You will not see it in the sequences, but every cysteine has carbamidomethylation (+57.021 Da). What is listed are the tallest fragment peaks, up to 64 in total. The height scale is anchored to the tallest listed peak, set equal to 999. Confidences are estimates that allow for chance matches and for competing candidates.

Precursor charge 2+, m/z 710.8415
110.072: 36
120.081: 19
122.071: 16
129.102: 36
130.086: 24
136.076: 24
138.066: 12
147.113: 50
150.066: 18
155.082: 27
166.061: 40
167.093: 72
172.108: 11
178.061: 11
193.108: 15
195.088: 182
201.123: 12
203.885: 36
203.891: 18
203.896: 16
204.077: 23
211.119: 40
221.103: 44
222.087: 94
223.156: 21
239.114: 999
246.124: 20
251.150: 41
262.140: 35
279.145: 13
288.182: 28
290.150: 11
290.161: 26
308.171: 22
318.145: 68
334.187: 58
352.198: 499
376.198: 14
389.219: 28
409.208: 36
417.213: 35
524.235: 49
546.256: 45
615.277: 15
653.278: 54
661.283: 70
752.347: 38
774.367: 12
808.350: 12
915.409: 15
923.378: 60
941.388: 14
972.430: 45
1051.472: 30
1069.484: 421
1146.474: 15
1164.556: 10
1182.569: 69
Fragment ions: 147.113 [y1 +K]; 262.140 [y2 +D]; 409.208 [y3 +F]; 524.235 [y4 +D]; 653.278 [y5 +E]; 752.347 [y6 +V]; 915.409 [y7 +Y]; 972.430 [y8 +G]; 1069.484 [y9 +P]; 1182.569 [y10 +L]; 239.114 [b2 +TH]; 352.198 [b3 +L]; 129.102 [y1-H2O]; 130.086 [y1-NH3]; 1051.472 [y9-H2O]; 1164.556 [y10-H2O]; 221.103 [b2-H2O]; 334.187 [b3-H2O]; 211.119 [a2]; 155.082 [int PG]; 223.156 [int HL-CO]; 251.150 [int HL]; 318.145 [int PGY]; 417.213 [int PGYV]; 546.256 [int PGYVE]; 661.283 [int PGYVED]; 110.072 [imm. H]; 120.081 [imm. F]; 136.076 [imm. Y]
Call: THLPGYVEDFDK
Match confidence: 99%
Modifications: none
Monoisotopic mass: 1419.6670 Da
Precursor error: +1.0 ppm
Neutral mass: 1419.668 Da
Residues the ladder does not order: T1-H2

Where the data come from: The proteins underwent trypsin digestion. Spectra were acquired on Q Exactive.